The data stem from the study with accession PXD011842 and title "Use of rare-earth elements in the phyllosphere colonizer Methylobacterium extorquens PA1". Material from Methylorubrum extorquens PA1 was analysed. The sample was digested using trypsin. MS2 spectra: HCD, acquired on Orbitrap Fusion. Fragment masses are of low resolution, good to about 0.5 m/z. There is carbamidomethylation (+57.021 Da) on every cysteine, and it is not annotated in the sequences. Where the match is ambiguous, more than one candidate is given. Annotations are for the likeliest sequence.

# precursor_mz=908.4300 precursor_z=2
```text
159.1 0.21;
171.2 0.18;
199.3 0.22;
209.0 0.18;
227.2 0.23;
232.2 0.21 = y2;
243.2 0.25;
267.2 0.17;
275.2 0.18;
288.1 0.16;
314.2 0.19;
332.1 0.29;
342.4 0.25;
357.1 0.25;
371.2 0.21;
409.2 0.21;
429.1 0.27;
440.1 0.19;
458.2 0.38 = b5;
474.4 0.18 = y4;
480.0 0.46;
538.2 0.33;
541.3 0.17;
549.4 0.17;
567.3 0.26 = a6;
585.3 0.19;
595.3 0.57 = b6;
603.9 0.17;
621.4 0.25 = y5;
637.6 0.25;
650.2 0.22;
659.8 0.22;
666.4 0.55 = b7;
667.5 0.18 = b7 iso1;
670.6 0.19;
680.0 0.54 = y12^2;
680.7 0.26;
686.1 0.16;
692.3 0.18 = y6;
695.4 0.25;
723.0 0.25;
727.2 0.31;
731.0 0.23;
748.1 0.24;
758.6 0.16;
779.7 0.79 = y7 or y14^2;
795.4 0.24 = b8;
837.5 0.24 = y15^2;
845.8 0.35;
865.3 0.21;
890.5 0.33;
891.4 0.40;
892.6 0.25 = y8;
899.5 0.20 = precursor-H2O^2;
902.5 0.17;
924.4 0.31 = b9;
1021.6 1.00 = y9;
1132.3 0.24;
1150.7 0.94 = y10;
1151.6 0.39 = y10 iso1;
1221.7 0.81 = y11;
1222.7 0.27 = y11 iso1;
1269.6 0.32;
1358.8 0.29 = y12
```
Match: AADAEHAEELSAFLEGR
Estimated probability: 99%
Alternative assignments: none in contention
Mods: none; Formula: C77H118N22O29; Matched intensity: 48%; Observed mass: 1814.845 Da